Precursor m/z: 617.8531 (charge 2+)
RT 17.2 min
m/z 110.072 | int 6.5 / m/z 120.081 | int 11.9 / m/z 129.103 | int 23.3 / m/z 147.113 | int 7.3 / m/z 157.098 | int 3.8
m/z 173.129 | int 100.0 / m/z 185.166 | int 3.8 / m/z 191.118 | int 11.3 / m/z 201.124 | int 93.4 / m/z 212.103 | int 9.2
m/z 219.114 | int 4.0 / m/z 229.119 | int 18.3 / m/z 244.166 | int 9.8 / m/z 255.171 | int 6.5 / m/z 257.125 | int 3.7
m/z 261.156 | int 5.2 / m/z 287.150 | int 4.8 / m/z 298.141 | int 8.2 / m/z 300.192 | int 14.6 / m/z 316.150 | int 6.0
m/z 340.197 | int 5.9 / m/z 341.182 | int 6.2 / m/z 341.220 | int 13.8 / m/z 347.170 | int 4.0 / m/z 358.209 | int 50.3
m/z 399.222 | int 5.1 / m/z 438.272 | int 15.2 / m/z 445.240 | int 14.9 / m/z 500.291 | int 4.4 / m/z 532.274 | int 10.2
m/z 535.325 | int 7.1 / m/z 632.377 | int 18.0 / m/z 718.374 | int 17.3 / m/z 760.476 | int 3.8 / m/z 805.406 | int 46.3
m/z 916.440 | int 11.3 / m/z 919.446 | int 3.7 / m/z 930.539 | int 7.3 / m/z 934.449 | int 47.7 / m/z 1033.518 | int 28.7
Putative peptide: AFQQKPPPPPK [99%]
Modifications: none
Formula: C59H91N15O14
Cleavages seen: 9 of 10
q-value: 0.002
Species: Homo sapiens
Fragment ions:
120.081  imm(F)
129.103  y1-H2O
147.113  y1
191.118  a2
219.114  b2
244.166  y2
341.220  y3
347.170  b3
399.222  b7^2
438.272  y4
500.291  y9-NH3^2
535.325  y5
632.377  y6
760.476  y7

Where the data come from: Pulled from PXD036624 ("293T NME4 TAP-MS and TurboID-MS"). Origin (species): Homo sapiens. Conditions of this sample: strain: HEK293T; material: cells; treatment: bait: NME4. enzyme=trypsin. Spectra from Q Exactive HF, fragmentation method HCD.